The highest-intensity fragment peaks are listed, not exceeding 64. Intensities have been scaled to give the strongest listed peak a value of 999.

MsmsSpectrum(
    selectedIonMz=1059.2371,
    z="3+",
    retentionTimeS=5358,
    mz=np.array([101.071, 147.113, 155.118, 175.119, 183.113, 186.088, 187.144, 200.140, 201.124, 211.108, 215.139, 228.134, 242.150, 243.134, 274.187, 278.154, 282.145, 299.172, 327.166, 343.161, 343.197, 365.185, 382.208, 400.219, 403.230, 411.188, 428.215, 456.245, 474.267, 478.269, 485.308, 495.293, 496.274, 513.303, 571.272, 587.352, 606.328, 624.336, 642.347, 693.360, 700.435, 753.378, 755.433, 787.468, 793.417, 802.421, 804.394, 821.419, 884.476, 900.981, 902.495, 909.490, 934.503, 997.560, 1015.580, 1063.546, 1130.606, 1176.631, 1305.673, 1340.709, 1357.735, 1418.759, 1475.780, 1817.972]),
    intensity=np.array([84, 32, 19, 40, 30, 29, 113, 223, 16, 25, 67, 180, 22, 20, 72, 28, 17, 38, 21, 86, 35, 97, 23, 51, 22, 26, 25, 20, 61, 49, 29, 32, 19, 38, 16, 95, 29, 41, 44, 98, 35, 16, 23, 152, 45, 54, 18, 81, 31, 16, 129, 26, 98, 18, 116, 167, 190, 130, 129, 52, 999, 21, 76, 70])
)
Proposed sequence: [Carbamyl]-TSKTEITELRRTLQGLEIELQSQLSMK - very high
Chemical formula: C134H235N39O47S
Monoisotopic mass: 3174.6918 Da
Explained intensity: 33%
Cleavages seen: 15 of 26
Peak assignments: {"Q immonium": 101.07, "y1": 147.11, "y2": 278.15, "internal-LQG": 299.17, "b3-17": 343.16, "internal-TLQ": 343.20, "y3": 365.19, "internal-TLQG": 400.22, "internal-QGLE": 428.22, "y4": 478.27, "y5": 606.33, "y6": 693.36, "y14-18(2+)": 793.42, "y14(2+)": 802.42, "y7": 821.42, "y16-17(2+)": 900.98, "y16(2+)": 909.49, "y8": 934.50, "y9": 1063.55, "y10": 1176.63, "y11": 1305.67, "y12": 1418.76, "y13": 1475.78, "y16": 1817.97}

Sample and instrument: This one is from Homo sapiens. Experimental condition: material: saliva; clinical group: healthy; fraction: 3. Fragmentation by HCD.